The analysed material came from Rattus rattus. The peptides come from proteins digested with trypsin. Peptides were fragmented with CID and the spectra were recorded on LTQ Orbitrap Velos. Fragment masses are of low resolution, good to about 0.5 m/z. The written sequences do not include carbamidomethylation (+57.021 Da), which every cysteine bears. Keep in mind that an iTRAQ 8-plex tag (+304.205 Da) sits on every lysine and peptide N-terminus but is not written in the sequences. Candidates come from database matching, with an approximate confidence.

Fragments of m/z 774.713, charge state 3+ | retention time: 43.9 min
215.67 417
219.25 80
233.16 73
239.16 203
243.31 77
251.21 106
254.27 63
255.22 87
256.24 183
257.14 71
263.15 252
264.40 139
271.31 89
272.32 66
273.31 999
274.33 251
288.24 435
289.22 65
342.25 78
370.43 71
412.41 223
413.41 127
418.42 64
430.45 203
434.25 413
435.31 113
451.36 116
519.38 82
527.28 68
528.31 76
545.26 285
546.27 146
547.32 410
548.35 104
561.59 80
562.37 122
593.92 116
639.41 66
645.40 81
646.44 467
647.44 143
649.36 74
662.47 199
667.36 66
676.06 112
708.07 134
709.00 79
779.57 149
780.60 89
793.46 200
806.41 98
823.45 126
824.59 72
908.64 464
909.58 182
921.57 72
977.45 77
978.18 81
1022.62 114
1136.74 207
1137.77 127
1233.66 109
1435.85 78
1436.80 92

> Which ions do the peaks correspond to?
215.67 = y3²⁺, 273.31 = y4²⁺, 412.41 = y6²⁺ or y3-H2O, 430.45 = y3, 434.25 = b1, 435.31 = b1 iso1, 519.38 = a2, 527.28 = y4-H2O, 528.31 = y4-NH3, 545.26 = y4, 547.32 = b2, 548.35 = b2 iso1, 593.92 = y9²⁺, 646.44 = b3, 647.44 = b3 iso1, 708.07 = y11²⁺, 793.46 = b4, 806.41 = y6-NH3, 823.45 = y6, 824.59 = y6 iso1, 908.64 = b5, 909.58 = b5 iso1, 1136.74 = b7, 1137.77 = b7 iso1

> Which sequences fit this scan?
ELVFDIDM[Oxidation]TDYDDVRR (confidence 99%)

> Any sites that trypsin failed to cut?
n = 1; after R15.

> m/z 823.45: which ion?
m/z 823.45 represents y6, namely the last 6 residues (YDDVRR), charge 1+.

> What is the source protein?
DNA primase (Prim1, A0A8I6AML7, Rattus norvegicus), residues 161 to 176.